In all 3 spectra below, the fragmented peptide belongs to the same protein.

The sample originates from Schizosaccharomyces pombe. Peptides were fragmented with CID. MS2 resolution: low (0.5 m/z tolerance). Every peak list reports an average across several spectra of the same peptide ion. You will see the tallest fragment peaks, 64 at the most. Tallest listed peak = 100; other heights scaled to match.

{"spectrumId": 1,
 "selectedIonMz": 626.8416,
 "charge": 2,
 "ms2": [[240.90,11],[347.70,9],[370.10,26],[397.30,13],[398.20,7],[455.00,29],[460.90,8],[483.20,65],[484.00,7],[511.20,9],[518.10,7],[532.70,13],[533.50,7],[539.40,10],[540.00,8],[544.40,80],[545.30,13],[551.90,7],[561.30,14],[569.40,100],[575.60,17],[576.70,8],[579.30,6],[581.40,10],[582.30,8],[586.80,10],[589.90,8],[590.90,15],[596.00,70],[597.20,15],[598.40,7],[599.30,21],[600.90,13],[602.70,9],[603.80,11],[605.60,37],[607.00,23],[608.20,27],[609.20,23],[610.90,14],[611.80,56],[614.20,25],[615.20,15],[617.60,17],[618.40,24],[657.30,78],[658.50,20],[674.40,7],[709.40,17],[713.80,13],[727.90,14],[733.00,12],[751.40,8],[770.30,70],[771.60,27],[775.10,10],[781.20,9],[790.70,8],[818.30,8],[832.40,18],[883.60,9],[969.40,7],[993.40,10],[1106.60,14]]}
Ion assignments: 397.30 -> y3, 544.40 -> y4, 657.30 -> y5, 770.30 -> y6, 883.60 -> y7, 240.90 -> b2, 370.10 -> b3, 483.20 -> b4, 596.00 -> b5, 709.40 -> b6, 993.40 -> b8, 1106.60 -> b9, 579.30 -> b5-NH3, 545.30 -> y4 M+1
Candidate: C(+39.99)PEILIFHLK
Confidence: 99%
Close rivals: none found

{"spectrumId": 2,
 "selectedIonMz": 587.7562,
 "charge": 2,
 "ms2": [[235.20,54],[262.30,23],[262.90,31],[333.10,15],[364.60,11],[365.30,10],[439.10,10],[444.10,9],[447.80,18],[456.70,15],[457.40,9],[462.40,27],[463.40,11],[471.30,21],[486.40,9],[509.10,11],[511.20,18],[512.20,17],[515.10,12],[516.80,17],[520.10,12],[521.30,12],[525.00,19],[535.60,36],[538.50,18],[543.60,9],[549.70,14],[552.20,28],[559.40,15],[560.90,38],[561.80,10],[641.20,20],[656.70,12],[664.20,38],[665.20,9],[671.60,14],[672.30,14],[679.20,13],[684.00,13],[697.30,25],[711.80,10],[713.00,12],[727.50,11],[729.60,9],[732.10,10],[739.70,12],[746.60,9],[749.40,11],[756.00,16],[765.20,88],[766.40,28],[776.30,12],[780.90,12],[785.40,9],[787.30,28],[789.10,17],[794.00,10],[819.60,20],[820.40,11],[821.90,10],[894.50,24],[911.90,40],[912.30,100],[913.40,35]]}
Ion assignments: 333.10 -> y2, 664.20 -> y5, 765.20 -> y6, 912.30 -> y7, 262.90 -> b2, 511.20 -> b4, 444.10 -> y3-H2O, 235.20 -> a2, 665.20 -> y5 M+1, 913.40 -> y7 M+1
Candidate: DFFTSDEWK
Confidence: 95%
Close rivals: none found

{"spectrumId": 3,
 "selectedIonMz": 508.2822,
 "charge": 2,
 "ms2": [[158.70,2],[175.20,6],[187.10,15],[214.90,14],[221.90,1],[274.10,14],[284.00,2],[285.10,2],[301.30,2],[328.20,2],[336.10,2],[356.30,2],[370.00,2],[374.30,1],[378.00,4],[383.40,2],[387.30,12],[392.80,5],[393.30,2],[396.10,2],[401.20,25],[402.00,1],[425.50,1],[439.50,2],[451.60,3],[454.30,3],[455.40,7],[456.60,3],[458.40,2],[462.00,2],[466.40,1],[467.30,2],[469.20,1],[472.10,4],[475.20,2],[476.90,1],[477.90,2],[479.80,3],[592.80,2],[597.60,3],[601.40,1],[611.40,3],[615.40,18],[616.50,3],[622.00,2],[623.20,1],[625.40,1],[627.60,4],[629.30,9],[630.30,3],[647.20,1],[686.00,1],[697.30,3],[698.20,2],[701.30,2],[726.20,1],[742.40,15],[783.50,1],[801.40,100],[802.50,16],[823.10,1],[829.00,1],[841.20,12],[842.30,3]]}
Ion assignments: 175.20 -> y1, 274.10 -> y2, 387.30 -> y3, 615.40 -> y5, 801.40 -> y6, 401.20 -> b3, 629.30 -> b5, 742.40 -> b6, 611.40 -> b5-H2O, 187.10 -> a2, 616.50 -> y5 M+1, 630.30 -> b5 M+1, 802.50 -> y6 M+1
Candidate: DVWDLLVR
Confidence: 98%
Close rivals: none found

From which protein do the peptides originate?
Probable ubiquitin carboxyl-terminal hydrolase 12 (ubp12, O60079).

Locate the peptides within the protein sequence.
DVWDLLVR (131-138), DFFTSDEWK (337-345), CPEILIFHLK (866-875).

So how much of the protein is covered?
Covered residues: 27/979 (3%).